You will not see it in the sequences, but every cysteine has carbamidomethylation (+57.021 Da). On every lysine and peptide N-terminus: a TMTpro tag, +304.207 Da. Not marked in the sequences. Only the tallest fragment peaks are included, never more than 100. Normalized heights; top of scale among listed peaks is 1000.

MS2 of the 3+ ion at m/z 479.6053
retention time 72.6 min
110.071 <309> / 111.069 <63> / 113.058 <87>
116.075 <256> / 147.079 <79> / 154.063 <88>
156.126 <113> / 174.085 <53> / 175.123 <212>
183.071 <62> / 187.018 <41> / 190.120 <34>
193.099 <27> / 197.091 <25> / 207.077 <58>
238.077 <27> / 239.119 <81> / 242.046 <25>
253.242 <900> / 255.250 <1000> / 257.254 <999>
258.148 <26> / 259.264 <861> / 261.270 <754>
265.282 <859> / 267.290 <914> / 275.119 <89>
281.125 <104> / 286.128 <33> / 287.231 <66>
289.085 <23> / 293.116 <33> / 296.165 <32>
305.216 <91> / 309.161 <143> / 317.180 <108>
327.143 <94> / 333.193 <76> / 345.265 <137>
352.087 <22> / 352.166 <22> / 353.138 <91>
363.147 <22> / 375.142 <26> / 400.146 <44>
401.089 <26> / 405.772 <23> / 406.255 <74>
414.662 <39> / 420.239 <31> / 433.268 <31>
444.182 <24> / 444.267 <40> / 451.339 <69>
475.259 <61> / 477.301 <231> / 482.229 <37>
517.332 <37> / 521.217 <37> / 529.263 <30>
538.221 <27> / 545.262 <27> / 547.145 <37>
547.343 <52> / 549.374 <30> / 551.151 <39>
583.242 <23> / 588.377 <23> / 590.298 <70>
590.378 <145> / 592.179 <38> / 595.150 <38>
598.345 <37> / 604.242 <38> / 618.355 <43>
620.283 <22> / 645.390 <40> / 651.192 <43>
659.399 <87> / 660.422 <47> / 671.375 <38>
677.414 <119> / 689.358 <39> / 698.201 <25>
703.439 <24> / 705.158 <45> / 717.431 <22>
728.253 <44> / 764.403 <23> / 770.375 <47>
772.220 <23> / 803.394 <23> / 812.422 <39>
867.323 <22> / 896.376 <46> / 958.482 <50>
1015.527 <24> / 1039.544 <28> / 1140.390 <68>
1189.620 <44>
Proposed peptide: TALSAVDATQR (90%)
Elemental formula: C54[13C]7H106N16[15N]2O21 | Error: -1.0 ppm | Cleavages seen: 7 of 10 | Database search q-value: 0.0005 | Residues whose order the peaks leave open: A8-R11
What each peak is: 475.259 (y4), 590.298 (y5), 689.358 (y6), 406.255 (b1), 477.301 (b2), 590.378 (b3), 677.414 (b4), 659.399 (b4-18), 305.216 (tag ion)

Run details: Sample organism: Cricetulus griseus. Conditions of this sample: run type: fraction series; strain: CHO-K1 GS; material: cells; extract: tryptic peptides, high pH reversed-phase fraction; fraction: fraction 2. Protease for the digest: trypsin. Instrument used: timsTOF Pro.